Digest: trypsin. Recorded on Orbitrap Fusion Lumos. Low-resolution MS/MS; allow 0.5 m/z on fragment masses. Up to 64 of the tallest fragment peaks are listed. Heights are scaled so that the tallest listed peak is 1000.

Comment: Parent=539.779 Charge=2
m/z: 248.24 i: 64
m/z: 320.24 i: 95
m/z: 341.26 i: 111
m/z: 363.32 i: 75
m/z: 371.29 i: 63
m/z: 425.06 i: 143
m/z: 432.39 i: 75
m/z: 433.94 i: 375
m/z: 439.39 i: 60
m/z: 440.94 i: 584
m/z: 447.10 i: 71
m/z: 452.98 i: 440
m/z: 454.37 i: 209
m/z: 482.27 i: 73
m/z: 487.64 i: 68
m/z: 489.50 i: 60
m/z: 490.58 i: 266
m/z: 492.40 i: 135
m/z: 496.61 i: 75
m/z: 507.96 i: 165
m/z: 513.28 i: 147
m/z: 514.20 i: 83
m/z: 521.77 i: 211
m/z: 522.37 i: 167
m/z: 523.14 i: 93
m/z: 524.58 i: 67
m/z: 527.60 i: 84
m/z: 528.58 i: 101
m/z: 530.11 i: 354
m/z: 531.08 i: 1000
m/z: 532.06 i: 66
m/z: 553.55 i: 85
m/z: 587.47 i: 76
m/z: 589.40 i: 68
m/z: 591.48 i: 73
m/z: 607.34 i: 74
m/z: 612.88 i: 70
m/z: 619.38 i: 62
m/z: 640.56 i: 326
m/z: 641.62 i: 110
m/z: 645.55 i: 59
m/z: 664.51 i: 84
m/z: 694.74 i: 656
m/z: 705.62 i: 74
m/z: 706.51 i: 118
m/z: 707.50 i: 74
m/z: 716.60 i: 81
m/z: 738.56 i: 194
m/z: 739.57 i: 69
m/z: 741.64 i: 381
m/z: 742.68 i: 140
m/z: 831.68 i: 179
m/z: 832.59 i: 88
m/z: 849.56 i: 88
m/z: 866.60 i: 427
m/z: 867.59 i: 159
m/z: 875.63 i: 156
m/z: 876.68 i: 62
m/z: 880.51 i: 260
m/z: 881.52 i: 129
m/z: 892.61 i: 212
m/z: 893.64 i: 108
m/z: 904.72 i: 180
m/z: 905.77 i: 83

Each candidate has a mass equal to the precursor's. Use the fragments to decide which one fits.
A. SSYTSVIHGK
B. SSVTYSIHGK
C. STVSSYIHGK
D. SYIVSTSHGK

A.

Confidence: 99%
Fragment ions:
341.26 y3
454.37 y4
553.55 y5
640.56 y6
741.64 y7
371.29 y7²⁺
904.72 y8
452.98 y8²⁺
496.61 y9²⁺
439.39 b4
738.56 b7
875.63 b8
320.24 b3-H2O
607.34 b6-H2O
531.08 precursor-H2O²⁺
641.62 y6 13C
739.57 b7 13C
742.68 y7 13C
876.68 b8 13C
905.77 y8 13C